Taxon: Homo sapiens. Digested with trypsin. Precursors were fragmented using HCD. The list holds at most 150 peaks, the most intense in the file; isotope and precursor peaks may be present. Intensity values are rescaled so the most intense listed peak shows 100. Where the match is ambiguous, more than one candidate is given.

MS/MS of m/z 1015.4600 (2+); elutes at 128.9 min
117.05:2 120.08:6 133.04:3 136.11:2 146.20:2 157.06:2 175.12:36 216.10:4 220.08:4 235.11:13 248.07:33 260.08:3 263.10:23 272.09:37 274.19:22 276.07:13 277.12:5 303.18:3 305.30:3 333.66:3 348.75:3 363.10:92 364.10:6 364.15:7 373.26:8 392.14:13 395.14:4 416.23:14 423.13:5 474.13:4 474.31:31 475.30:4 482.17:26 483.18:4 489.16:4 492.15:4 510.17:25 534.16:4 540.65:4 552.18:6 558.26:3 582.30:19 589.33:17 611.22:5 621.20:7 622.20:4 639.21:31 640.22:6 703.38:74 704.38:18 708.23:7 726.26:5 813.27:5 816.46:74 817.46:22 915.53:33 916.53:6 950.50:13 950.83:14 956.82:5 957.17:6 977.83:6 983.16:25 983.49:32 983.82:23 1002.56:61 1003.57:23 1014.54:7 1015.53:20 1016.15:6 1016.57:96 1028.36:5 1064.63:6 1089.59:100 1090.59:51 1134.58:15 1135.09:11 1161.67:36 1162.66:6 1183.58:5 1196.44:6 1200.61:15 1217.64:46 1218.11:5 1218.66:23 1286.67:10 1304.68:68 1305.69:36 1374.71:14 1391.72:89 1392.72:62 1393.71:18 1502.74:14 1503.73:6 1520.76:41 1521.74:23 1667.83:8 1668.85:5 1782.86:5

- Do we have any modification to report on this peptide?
  Yes. The peptide carries the following: carbamidomethylation on C2.

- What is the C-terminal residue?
  R (arginine).

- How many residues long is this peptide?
  Number of residues: 18.

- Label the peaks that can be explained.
  175.12 [y(1)], 274.19 [y(2)], 373.26 [y(3)], 474.31 [y(4)], 589.33 [y(5)], 703.38 [y(6)], 816.46 [y(7)], 915.53 [y(8)], 1002.56 [y(9)], 1089.59 [y(10)], 1217.64 [y(11)], 1304.68 [y(12)], 1391.72 [y(13)], 1520.76 [y(14)], 1667.83 [y(15)], 1782.86 [y(16)], 248.07 [b(2)], 363.10 [b(3)], 510.17 [b(4)], 639.21 [b(5)], 813.27 [b(7)], 1028.36 [b(9)], 1200.61 [y(11)-NH3], 1286.67 [y(12)-H2O], 1502.74 [y(14)-H2O], 492.15 [b(4)-H2O], 621.20 [b(5)-H2O], 708.23 [b(6)-H2O], 1196.44 [b(11)-H2O], 220.08 [a(2)], 482.17 [a(4)], 611.22 [a(5)], 216.10 [internal-SQ], 235.11 [internal-DF-CO], 263.10 [internal-DF], 276.07 [internal-C[Carbamidomethyl]D], 277.12 [internal-FE], 364.15 [internal-FES], 392.14 [internal-DFE], 423.13 [internal-C[Carbamidomethyl]DF], 552.18 [internal-C[Carbamidomethyl]DFE], 120.08 [immonium F], 133.04 [immonium C(cam)], 364.10 [b(3) 13C], 475.30 [y(4) 13C], 483.18 [a(4) 13C], 704.38 [y(6) 13C], 817.46 [y(7) 13C], 916.53 [y(8) 13C], 1003.57 [y(9) 13C], 1090.59 [y(10) 13C], 1305.69 [y(12) 13C], 1392.72 [y(13) 13C], 1393.71 [y(13) 13C2], 1503.73 [y(14)-H2O 13C], 1668.85 [y(15) 13C]

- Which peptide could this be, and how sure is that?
  SC[Carbamidomethyl]DFESSQSSVINDTVVR, 99%